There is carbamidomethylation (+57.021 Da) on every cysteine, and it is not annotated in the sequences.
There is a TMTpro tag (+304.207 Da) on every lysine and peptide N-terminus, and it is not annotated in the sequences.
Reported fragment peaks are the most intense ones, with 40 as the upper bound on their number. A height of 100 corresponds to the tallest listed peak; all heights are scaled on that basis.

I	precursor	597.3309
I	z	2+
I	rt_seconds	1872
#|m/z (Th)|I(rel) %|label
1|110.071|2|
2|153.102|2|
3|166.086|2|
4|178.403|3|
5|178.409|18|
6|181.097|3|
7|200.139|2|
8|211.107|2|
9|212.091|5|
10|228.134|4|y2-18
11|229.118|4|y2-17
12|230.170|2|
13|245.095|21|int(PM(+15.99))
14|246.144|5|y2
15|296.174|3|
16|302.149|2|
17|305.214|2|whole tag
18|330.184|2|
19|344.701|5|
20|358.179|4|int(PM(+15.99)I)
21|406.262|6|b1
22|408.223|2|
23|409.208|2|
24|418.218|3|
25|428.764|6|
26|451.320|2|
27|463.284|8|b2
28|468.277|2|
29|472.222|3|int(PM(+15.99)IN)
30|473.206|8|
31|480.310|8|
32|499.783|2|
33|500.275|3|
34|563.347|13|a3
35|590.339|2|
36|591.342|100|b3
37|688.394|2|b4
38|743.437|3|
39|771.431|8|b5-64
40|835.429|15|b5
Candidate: TGQPM(+15.99)INL [0.99]
Chemical formula: C45[13C]7H89N11[15N]2O16S
Explained intensity: 67%
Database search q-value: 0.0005
Protein: RNA-binding protein FUS (FUS, P35637)
Protein positions: 317-324
Neutral mass: 1192.647 Da
Peptide ends: one end was not made by the enzyme

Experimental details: Biological source: Homo sapiens. The study tests whether degrading MDM2 (KTX-049, KT-253) activates p53 more potently than inhibiting it (DS-3032) in Merkel cell carcinoma. In this dataset, virus-positive MCC cell lines MKL-1 and WaGa were treated in triplicate with DMSO, KTX-049 or DS-3032 for 1 or 24 h. Their proteomes were profiled by TMT multiplexing, with each run being one fraction of a cell-line plex. enzyme=trypsin. Which instrument and fragmentation? Orbitrap Fusion Lumos and HCD.